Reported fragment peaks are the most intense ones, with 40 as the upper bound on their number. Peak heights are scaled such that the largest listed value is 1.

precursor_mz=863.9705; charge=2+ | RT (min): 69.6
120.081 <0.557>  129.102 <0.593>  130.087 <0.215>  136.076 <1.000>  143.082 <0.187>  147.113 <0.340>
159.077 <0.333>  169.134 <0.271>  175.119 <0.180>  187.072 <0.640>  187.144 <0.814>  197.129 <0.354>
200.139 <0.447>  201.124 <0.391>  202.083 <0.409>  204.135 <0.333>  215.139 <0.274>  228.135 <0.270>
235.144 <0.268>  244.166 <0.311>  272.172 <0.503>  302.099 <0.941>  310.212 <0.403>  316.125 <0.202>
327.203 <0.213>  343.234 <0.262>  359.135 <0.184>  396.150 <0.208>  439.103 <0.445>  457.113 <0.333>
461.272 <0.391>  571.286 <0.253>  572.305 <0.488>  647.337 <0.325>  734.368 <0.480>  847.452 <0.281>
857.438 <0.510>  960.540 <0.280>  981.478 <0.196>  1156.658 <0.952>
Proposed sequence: AANSNLPVLLSGETGVGK
Estimated confidence: confident
Also possible: none found
Mods: none; Formula: C74H127N21O26; Calculated monoisotopic mass: 1725.9261 Da; Matched intensity: 36%; Bonds covered: 9 of 17; Measured neutral mass: 1725.926 Da; Residues the ladder does not order: N3-L6, P7-V8, G12-E13, T14-V16
Interpreted peaks:
120.081 <0.557>(?)  129.102 <0.593>(y1-H2O)  130.087 <0.215>(y1-NH3)  136.076 <1.000>(?)  143.082 <0.187>(b2)  147.113 <0.340>(y1)
159.077 <0.333>(?)  169.134 <0.271>(?)  175.119 <0.180>(?)  187.072 <0.640>(?)  187.144 <0.814>(?)  197.129 <0.354>(?)
200.139 <0.447>(?)  201.124 <0.391>(?)  202.083 <0.409>(?)  204.135 <0.333>(y2)  215.139 <0.274>(?)  228.135 <0.270>(?)
235.144 <0.268>(?)  244.166 <0.311>(?)  272.172 <0.503>(?)  302.099 <0.941>(?)  310.212 <0.403>(internal LPV)  316.125 <0.202>(internal NSN)
327.203 <0.213>(?)  343.234 <0.262>(?)  359.135 <0.184>(?)  396.150 <0.208>(?)  439.103 <0.445>(?)  457.113 <0.333>(?)
461.272 <0.391>(y5)  571.286 <0.253>(b6)  572.305 <0.488>(y6-H2O)  647.337 <0.325>(y7)  734.368 <0.480>(y8)  847.452 <0.281>(y9)
857.438 <0.510>(?)  960.540 <0.280>(y10)  981.478 <0.196>(?)  1156.658 <0.952>(y12)

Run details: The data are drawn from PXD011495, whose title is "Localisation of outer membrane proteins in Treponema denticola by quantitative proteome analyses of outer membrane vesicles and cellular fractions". Sampled organism(s): Treponema denticola ATCC 35405. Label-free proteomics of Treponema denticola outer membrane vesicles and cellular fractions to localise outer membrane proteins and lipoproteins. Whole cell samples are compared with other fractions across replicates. Recorded for this sample: strain: ATCC 35405. The peptides come from proteins digested with trypsin. Data were collected with HCD fragmentation on Q Exactive.